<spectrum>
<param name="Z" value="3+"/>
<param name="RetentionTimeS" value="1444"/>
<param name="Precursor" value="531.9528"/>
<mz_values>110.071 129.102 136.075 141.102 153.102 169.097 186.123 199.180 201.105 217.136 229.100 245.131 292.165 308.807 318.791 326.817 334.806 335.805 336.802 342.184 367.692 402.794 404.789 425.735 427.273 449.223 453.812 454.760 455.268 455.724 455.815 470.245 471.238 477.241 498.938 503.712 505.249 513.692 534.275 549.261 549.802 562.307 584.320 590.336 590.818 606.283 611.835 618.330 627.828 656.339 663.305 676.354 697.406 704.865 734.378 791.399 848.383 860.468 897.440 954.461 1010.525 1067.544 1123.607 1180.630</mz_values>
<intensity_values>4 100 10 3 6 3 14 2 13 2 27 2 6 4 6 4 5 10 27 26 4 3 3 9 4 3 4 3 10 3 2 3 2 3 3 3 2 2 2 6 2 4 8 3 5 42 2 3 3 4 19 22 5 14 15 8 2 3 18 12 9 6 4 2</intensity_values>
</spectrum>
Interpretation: GGKPMIIYKGGTSRE
Match confidence: 80%
Other contenders: GKGPMIIYKGGTSRE (confidence 15%)
Identified fragments (top candidate): 136.075 [Imm-Y] | 342.184 [int PMI] | 367.692 [y7^2+] | 449.223 [y8^2+] | 455.268 [int PMII] | 471.238 [b5] | 549.261 [y5] | 562.307 [y10^2+] | 584.320 [b6] | 606.283 [y6] | 618.330 [int PMIIY] | 627.828 [y11^2+] | 676.354 [y12^2+] | 697.406 [b7] | 734.378 [y7] | 860.468 [b8] | 897.440 [y8] | 1010.525 [y9] | 1123.607 [y10]

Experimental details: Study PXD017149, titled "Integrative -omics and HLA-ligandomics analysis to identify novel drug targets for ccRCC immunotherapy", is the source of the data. The sample was prepared from Homo sapiens. The sample: material: tumor tissue; clinical group: clear cell renal cell carcinoma; extract: HLA class II peptides (Tü39 and L243 immunoprecipitation). The peptides under study were measured in the absence of a protease digestion step. The measurements used LTQ Orbitrap as the mass spectrometer and HCD for fragmentation.